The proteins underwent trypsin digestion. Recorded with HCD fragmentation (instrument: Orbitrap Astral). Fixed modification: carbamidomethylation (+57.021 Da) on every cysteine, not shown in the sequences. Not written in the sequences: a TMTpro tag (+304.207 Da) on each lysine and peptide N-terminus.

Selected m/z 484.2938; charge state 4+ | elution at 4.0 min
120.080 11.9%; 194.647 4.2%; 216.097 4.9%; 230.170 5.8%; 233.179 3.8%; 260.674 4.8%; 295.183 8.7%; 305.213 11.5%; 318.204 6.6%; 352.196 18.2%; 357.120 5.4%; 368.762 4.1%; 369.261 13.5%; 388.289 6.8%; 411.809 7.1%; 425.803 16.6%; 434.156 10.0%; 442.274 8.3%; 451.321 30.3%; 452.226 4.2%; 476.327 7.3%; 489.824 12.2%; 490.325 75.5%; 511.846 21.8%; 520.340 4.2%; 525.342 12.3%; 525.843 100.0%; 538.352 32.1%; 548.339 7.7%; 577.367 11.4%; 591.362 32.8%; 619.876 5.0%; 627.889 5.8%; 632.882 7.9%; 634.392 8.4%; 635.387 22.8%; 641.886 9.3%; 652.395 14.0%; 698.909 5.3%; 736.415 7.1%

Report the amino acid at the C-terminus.
K, that is, lysine.

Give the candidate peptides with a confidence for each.
KLEAMTNSK (prob. 99%)

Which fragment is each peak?
216.097 internal TN, 260.674 y2-H2O++, 305.213 tag ion, 369.261 b1++, 425.803 b2++, 451.321 y1, 490.325 b3++, 520.340 y2-H2O, 525.843 b4++, 538.352 y2, 591.362 b5++, 632.882 b6-H2O++, 641.886 b6++, 652.395 y3, 698.909 b7++, 736.415 y4-NH3